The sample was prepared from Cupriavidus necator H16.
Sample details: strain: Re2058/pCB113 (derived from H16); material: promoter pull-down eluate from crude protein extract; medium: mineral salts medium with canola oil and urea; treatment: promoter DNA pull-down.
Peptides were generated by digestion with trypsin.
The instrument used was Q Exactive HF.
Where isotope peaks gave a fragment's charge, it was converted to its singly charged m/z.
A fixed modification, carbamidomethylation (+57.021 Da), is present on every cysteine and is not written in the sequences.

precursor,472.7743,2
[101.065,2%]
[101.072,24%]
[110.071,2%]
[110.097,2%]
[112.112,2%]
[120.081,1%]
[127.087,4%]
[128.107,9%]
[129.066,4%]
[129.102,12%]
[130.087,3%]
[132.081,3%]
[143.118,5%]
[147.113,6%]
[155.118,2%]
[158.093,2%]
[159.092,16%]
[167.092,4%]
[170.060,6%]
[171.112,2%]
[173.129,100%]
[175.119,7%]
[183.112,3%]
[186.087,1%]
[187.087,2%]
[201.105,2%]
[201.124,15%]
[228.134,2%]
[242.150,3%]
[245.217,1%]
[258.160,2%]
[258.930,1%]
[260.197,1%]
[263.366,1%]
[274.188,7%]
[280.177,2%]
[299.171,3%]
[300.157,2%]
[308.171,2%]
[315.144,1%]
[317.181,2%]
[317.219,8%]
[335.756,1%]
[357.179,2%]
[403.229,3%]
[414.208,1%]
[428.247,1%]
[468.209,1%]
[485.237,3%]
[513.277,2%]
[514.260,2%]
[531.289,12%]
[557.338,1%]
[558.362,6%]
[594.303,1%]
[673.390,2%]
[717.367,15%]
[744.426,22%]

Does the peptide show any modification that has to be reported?
None.

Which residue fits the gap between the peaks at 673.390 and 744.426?
They sit 71.036 apart, and that matches alanine (A) (residue mass 71.037).

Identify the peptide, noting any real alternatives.
TVADLQGLK [99%]

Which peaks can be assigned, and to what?
101.072 = Q immonium, 129.102 = y1-H2O, 130.087 = y1-NH3, 143.118 = internal VA-CO, 147.113 = y1, 158.093 = internal QG-CO, 171.112 = internal VA, 173.129 = a2, 183.112 = b2-H2O, 186.087 = internal QG, 201.124 = b2, 242.150 = internal LQ, 260.197 = y2, 299.171 = internal LQG, 300.157 = internal ADL, 317.219 = y3, 357.179 = internal DLQ, 428.247 = y4-NH3, 558.362 = y5, 673.390 = y6, 744.426 = y7